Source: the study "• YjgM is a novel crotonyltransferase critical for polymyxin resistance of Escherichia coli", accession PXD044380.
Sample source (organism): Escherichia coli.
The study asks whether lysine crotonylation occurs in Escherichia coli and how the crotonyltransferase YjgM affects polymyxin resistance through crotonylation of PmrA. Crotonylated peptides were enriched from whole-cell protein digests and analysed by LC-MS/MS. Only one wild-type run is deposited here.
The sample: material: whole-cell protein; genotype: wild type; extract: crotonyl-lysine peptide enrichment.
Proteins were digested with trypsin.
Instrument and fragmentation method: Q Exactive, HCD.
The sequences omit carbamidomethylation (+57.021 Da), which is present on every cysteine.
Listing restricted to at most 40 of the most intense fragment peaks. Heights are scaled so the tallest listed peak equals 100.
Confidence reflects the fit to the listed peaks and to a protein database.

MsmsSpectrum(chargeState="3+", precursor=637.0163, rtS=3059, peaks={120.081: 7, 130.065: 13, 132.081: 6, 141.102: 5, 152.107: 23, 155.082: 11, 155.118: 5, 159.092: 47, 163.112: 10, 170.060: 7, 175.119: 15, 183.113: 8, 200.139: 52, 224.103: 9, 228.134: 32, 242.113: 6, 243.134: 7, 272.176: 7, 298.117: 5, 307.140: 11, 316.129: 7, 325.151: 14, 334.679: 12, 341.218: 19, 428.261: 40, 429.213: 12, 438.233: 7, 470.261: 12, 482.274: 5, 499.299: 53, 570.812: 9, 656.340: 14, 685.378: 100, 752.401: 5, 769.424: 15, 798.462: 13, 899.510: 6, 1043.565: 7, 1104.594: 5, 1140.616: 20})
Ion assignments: y1 +R at 175.119, y3 +GK(cr) at 428.261, y4 +A at 499.299, y5 +W at 685.378, y6 +I at 798.462, y7 +T at 899.510, y9 +GS at 1043.565, y10 +P at 1140.616, y10 2+ at 570.812, b2 +NL at 228.134, b3 +I at 341.218, b4 +E at 470.261, b5 +W at 656.340, b6 +L at 769.424, y4-NH3 at 482.274, y5-NH3 2+ at 334.679, b6-NH3 at 752.401, a2 at 200.139, int. PG at 155.082, int. PGS-H2O at 224.103, int. PGS at 242.113, int. IE at 243.134, int. EW-H2O at 298.117, int. EW at 316.129, int. IEW at 429.213, Imm-W at 159.092
Possible sequences: {"NLIEWLPGSTIWAGK(cr)R": "99%"}
PTMs: crotonylation on K15; Elemental formula: C90H137N23O23; Calculated mass: 1908.0258 Da; Precursor mass error: +0.7 ppm; Protein: Maltoporin (lamB, Q8X5W7); Location: 115-130; Protein's organism: Escherichia coli; Measured neutral mass: 1908.027 Da